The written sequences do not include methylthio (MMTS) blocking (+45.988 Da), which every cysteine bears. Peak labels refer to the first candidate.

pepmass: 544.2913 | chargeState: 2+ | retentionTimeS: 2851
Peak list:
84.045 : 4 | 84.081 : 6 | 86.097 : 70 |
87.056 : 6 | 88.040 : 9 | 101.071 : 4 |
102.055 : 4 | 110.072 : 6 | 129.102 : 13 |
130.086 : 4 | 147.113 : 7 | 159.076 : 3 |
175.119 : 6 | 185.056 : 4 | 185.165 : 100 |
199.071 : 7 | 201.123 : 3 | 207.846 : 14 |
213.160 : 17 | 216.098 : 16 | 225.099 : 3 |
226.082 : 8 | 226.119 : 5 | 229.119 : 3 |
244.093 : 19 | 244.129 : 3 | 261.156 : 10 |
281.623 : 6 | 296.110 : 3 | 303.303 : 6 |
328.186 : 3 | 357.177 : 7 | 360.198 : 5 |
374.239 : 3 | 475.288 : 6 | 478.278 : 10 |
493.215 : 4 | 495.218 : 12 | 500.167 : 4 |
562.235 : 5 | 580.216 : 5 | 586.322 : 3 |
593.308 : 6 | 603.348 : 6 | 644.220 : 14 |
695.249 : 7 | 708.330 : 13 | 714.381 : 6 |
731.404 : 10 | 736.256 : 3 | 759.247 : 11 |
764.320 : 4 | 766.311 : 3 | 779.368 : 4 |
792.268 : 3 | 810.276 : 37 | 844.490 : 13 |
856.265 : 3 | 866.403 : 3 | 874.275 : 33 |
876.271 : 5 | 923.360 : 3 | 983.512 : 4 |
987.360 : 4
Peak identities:
ion	m/z
immonium E-H2O	84.05
immonium K-NH3	84.08
immonium L/I	86.10
a1	87.06
immonium Q	101.07
immonium E	102.06
y1-H2O	129.10
y1-NH3	130.09
y1	147.11
a2	216.10
b2-H2O	226.08
b2	244.09
y2-NH3	244.13
y2	261.16
b3	357.18
y3	374.24
y4	475.29
y5-NH3	586.32
y5	603.35
y6-NH3	714.38
y6	731.40
y7	844.49
Match: NELQQTINK
Match probability: 99%
Chemical formula: C45H78N14O17 | Precursor mass error: +1.0 ppm | Share of listed intensity explained: 36% | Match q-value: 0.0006 | Protein: Kinetochore protein NDC80 homolog (Ndc80, Q9D0F1) | Position in protein: 374-382 | Species: Mus musculus | Precursor neutral mass: 1086.568 Da | Residues whose order the peaks leave open: N1-E2

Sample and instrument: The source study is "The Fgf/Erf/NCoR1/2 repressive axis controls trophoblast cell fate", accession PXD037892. Sample source (organism): Mus musculus. Sample details: strain: TSGFP trophoblast stem cell line; material: trophoblast stem cells; genotype: Tbl1x-3xFlag overexpression; treatment: PD0325901; dose: 3 µM; extract: anti-FLAG co-immunoprecipitation of nuclear extract, on-bead digest; method: Q Exactive HF. Peptides were produced with trypsin as the protease. Fragment ions were generated by HCD.